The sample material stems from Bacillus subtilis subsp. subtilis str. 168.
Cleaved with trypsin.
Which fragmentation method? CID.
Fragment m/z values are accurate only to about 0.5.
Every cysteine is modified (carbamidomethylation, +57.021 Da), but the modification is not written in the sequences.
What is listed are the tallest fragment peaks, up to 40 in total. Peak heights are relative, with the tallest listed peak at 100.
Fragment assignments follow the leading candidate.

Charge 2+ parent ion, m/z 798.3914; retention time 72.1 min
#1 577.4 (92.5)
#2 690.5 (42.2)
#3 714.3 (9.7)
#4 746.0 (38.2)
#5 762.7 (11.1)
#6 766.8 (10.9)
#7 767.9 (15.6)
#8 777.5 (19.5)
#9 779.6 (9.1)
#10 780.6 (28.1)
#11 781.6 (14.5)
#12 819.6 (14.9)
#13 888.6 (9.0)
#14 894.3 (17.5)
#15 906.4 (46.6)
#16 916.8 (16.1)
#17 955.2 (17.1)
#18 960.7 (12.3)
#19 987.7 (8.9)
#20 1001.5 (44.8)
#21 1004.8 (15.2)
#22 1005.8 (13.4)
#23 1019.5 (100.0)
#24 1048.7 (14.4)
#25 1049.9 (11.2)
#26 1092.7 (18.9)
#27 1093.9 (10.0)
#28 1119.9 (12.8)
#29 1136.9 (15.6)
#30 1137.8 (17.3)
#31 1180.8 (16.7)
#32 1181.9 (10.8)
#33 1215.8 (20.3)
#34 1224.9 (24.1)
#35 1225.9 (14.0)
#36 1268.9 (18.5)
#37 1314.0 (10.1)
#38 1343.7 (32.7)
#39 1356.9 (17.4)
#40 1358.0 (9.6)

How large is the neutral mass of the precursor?
Applying (m/z − 1.00728) × 2 yields 1594.768 Da.

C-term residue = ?
S = serine.

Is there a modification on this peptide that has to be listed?
No.

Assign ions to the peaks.
- y5, 577.4
- y6, 690.5
- b7, 777.5
- y7, 819.6
- b8, 906.4
- b9-H2O, 1001.5
- b9, 1019.5
- b11, 1215.8
- b12, 1343.7

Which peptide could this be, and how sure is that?
1. TIDFGGWELPVQFS, probability 99%